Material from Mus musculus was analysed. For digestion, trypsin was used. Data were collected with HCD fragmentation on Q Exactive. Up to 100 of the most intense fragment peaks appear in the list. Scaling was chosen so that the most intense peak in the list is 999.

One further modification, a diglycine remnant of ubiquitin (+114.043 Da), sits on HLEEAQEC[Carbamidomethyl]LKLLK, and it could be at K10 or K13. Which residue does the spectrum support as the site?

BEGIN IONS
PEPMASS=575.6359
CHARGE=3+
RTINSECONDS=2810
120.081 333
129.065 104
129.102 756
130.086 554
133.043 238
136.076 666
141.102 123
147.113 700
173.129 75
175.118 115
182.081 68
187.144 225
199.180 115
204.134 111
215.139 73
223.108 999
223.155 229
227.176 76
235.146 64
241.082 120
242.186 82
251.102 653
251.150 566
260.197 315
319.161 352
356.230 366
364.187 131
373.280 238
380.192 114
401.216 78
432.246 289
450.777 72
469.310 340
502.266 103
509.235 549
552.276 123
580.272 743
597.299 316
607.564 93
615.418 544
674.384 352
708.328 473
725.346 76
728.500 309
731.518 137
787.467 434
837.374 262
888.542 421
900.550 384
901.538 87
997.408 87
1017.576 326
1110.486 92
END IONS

Modification at K10 explains y_1 at 147.113, y_2 at 260.197 and y_3 at 373.280; modification at K13 does not. The modification sits at K10, so the peptide is HLEEAQEC[Carbamidomethyl]LK[GG]LLK.

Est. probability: 99%
Fragment assignments:
147.113 y_1 +K
260.197 y_2 +L
373.280 y_3 +L
187.144 y_3 2+
615.418 y_4 +K[GG]
728.500 y_5 +L
1017.576 y_7 +EC[Carbamidomethyl]
251.150 b_2 +HL
380.192 b_3 +E
509.235 b_4 +E
580.272 b_5 +A
708.328 b_6 +Q
837.374 b_7 +E
997.408 b_8 +C[Carbamidomethyl]
1110.486 b_9 +L
129.102 y_1-H2O
130.086 y_1-NH3
242.186 y_2-H2O
223.155 a_2
552.276 a_5
199.180 int LL-CO
227.176 int LL
356.230 int LK[GG]
469.310 int LK[GG]L
133.043 imm C(cam)